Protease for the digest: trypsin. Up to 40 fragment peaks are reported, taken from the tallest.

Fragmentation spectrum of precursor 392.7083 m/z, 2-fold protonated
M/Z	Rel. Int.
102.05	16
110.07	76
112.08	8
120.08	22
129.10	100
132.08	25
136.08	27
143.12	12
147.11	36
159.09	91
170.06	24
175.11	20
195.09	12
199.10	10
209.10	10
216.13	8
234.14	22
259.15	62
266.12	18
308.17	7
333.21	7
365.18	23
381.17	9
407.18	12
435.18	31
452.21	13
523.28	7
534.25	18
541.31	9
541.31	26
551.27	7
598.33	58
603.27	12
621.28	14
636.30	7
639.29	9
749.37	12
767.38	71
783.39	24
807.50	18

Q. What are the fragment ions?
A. 110.07 H immonium | 147.11 y1 | 159.09 W immonium | 216.13 y2-H2O | 234.14 y2 | 266.12 GHA internal | 308.17 HAV internal | 333.21 y3 | 381.17 b3 | 541.31 y5 | 551.27 b5 | 598.33 y6

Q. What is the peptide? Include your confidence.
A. WGHAVSK - 99%

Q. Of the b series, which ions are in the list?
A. b3 and b5.

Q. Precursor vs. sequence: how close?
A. The theoretical m/z is 392.7087, which gives an error of -0.9 ppm.

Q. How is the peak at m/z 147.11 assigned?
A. At m/z 147.11 the ion is y1, which denotes the last residue (K), charge 1+.

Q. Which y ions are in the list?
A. y1, y2, y3, y5 and y6.